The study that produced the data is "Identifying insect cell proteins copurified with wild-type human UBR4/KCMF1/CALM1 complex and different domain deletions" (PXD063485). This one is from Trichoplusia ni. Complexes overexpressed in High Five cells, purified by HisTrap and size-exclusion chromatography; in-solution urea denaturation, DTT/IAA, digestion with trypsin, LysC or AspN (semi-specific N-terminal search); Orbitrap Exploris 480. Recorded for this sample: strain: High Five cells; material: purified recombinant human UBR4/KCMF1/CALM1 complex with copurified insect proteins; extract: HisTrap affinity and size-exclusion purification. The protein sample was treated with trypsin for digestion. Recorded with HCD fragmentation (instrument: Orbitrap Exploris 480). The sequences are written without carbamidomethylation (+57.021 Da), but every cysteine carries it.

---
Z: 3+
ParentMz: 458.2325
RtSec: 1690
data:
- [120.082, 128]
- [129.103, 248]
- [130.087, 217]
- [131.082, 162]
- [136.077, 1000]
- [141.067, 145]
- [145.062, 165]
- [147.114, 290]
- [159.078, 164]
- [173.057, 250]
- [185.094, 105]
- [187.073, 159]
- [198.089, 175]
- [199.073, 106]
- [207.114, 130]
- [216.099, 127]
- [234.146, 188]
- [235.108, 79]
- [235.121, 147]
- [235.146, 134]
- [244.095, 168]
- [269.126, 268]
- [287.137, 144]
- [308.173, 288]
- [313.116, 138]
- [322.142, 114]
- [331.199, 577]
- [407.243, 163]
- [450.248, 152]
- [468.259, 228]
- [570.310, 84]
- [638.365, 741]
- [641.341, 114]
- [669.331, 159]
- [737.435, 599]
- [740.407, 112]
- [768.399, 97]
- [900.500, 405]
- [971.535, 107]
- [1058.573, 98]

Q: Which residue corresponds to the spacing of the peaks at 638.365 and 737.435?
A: For a gap of 99.070, the match is valine (V), with residue mass 99.068.

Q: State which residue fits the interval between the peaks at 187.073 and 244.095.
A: The gap amounts to 57.022; the matching residue is glycine (G) at residue mass 57.021.

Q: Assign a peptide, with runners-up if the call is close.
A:
#1 AN(deam)GASAYVGIHPSK	98%

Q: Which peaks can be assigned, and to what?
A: y1-H2O at 129.103 | y1-NH3 at 130.087 | immonium Y at 136.077 | N(deam)G-CO internal at 145.062 | y1 at 147.114 | a2 at 159.078 | N(deam)G internal at 173.057 | PS internal at 185.094 | b2 at 187.073 | AY-CO internal at 207.114 | a3 at 216.099 | y2 at 234.146 | AY internal at 235.108 | HP internal at 235.121 | b3 at 244.095 | GASA internal at 287.137 | GIH internal at 308.173 | SAY internal at 322.142 | y3 at 331.199 | VGIH internal at 407.243 | y4-H2O at 450.248 | y4 at 468.259 | y6 at 638.365 | y7 at 737.435 | y8 at 900.500 | y9 at 971.535 | y10 at 1058.573